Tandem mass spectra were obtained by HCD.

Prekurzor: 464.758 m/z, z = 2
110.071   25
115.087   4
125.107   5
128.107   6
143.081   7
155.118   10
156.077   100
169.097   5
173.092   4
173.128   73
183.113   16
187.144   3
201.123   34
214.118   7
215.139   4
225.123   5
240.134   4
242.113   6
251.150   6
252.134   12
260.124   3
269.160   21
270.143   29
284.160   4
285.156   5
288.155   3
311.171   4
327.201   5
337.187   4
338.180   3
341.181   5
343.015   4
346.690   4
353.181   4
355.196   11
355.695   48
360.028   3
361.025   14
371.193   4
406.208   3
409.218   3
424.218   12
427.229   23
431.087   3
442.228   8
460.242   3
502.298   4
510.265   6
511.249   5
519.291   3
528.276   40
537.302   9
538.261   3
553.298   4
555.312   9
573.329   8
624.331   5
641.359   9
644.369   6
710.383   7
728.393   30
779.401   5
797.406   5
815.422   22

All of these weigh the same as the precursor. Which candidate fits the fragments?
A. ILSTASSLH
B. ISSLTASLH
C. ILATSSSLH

Option B, ISSLTASLH.

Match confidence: 0.99
What each peak is:
* 156.077 = y1
* 269.160 = y2
* 427.229 = y4
* 214.118 = y4²⁺
* 528.276 = y5
* 641.359 = y6
* 728.393 = y7
* 815.422 = y8
* 201.123 = b2
* 288.155 = b3
* 573.329 = b6
* 251.150 = y2-H2O
* 338.180 = y3-H2O
* 409.218 = y4-H2O
* 510.265 = y5-H2O
* 710.383 = y7-H2O
* 355.695 = y7-H2O²⁺
* 183.113 = b2-H2O
* 270.143 = b3-H2O
* 555.312 = b6-H2O
* 173.128 = a2
* 173.092 = internal TA
* 187.144 = internal LT-CO
* 215.139 = internal LT
* 242.113 = internal TAS-H2O
* 260.124 = internal TAS
* 110.071 = imm H